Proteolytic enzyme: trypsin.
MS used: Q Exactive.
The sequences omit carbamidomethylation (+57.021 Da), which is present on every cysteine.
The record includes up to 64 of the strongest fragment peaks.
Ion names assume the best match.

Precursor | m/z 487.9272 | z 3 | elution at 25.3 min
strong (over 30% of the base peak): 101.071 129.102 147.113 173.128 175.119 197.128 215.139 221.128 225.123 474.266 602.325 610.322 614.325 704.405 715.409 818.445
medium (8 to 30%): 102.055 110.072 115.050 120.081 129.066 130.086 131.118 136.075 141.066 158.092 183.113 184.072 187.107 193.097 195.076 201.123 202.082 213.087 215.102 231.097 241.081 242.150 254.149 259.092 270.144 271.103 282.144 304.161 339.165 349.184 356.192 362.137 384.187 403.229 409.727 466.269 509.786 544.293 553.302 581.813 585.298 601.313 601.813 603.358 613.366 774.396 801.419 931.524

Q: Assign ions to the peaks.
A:
| m/z | ion |
|---|---|
| 147.113 | y1+ +K |
| 603.358 | y5+ |
| 704.405 | y6+ +T |
| 818.445 | y7+ +N |
| 409.727 | y7++ |
| 931.524 | y8+ +L |
| 466.269 | y8++ |
| 509.786 | y9++ +S |
| 553.302 | y10++ +S |
| 581.813 | y11++ +G |
| 610.322 | y12++ +G |
| 129.102 | y1-H2O+ |
| 130.086 | y1-NH3+ |
| 801.419 | y7-NH3+ |
| 544.293 | y10-H2O++ |
| 601.313 | y12-H2O++ |
| 601.813 | y12-NH3++ |
| 225.123 | b2-H2O+ |
| 282.144 | b3-H2O+ |
| 339.165 | b4-H2O+ |
| 102.055 | a1+ |
| 215.139 | a2+ |
| 184.072 | int(GGS-H2O) |
| 202.082 | int(GGS) |

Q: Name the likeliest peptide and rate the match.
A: ELGGSSLNTNSVRK (99%)